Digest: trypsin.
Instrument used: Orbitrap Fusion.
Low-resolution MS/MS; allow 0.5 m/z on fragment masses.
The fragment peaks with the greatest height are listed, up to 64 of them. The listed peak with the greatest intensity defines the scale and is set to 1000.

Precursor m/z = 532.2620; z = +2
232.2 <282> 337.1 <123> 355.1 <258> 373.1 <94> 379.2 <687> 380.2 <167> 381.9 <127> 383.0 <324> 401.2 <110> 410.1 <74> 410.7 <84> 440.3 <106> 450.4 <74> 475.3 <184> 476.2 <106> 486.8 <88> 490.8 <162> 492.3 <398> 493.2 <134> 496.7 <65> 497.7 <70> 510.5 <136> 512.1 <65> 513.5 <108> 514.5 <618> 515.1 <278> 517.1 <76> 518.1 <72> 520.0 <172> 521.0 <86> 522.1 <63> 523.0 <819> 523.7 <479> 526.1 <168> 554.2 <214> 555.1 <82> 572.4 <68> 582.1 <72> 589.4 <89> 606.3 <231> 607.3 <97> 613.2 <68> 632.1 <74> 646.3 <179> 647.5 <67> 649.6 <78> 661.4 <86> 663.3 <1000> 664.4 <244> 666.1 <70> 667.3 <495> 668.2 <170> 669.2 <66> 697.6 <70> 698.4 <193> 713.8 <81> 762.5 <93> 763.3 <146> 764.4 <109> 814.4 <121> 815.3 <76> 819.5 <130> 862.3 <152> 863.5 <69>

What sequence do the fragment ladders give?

The precursor m/z of 532.2620 at charge 2+ translates to a neutral mass of 1062.509 Da.

From a start of water plus a proton (19.018), the y ions read from the C-terminal end:
y2 232.2: +213.2 = a gap that fits G + R, or N + V (order open)
y3 379.2: +147.0 = F
y4 492.3: +113.1 = L/I
y5 606.3: +114.0 = N
y6 663.3: +57.0 = G
y7 762.5: +99.2 = V
y8 819.5: +57.0 = G
From the end of the y ladder to the whole peptide (MH+): 244.0 = a gap that fits D + E, or F + P, or L/I + M, or M(+15.99) + P (order open)

b series, N-terminal residue first, counted from a proton (1.007):
b? 401.2: +400.2 = a stretch that the mass alone does not identify
b? 572.4: +171.2 = a gap that fits G + N (order open)

These singly charged ions give only part of the sequence: [244.0]GVGNLF[213.2]. L is written for L/I.

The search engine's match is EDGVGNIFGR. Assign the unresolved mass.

ED weighs 244.070, for the gap of 244.0.
GR weighs 213.123, for the gap of 213.2.
The peptide's calculated mass is 1062.509 Da.

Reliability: 0.99
Fragment assignments:
  232.2 y2
  373.1 a4
  379.2 y3
  380.2 y3 13C
  381.9 y7^2
  383.0 b4-H2O
  401.2 b4
  410.1 y8^2
  475.3 y4-NH3
  492.3 y4
  493.2 y4 13C
  523.0 parent-H2O^2
  554.2 b6-H2O
  555.1 b6-H2O 13C
  572.4 b6
  606.3 y5
  607.3 y5 13C
  646.3 y6-NH3
  663.3 y6
  664.4 y6 13C
  667.3 b7-H2O
  668.2 b7-H2O 13C
  762.5 y7
  814.4 b8-H2O
  819.5 y8